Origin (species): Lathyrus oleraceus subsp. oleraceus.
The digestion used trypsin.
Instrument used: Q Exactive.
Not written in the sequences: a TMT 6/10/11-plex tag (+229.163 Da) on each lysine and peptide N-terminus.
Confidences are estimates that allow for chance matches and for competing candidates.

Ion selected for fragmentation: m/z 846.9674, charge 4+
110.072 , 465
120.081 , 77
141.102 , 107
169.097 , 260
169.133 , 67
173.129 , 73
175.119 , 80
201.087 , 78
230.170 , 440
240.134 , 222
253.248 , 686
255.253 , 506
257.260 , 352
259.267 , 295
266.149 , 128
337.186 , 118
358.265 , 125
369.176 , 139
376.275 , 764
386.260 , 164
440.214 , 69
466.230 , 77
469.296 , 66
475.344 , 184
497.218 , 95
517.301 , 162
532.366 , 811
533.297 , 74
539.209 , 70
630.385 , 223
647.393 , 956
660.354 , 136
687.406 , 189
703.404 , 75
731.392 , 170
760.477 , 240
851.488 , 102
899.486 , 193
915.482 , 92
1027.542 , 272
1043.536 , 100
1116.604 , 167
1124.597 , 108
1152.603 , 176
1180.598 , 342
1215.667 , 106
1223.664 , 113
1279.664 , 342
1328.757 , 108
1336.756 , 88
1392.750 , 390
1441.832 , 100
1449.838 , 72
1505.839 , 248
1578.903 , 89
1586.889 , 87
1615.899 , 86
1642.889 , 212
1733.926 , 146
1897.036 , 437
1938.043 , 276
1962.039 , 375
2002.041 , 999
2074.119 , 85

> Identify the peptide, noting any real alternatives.
GVMLGPDQH[+15.9949]VILHMLDIAPAAEALN[+0.9840]GVK
Est. probability: 90%
Other contenders: GVMLGP[+15.9949]DQHVILHMLDIAPAAEALN[+0.9840]GVK (confidence 5%)
These differ only in where the modification sits.

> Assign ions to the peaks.
110.072 imm H
141.102 internal AP-CO
169.097 internal AP
201.087 internal AE
230.170 intact tag
240.134 internal APA
358.265 a2
369.176 internal PAAE
376.275 y1
386.260 b2
440.214 internal PAAEA
475.344 y2
497.218 internal HMLD
517.301 b3
532.366 y3
630.385 b4
647.393 y4
687.406 b5
760.477 y5
899.486 b7
1027.542 b8
1152.603 a9
1180.598 b9
1279.664 b10
1392.750 b11
1505.839 b12
1642.889 b13
2002.041 b16

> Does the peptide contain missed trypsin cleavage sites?
Count: 0.

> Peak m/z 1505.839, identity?
What appears at m/z 1505.839 is b12, namely the first 12 residues (GVMLGPDQHVIL), charge 1+.

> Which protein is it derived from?
Malate dehydrogenase (KIW84_063608, A0A9D5A7Y5, Pisum sativum), residues 28 to 55.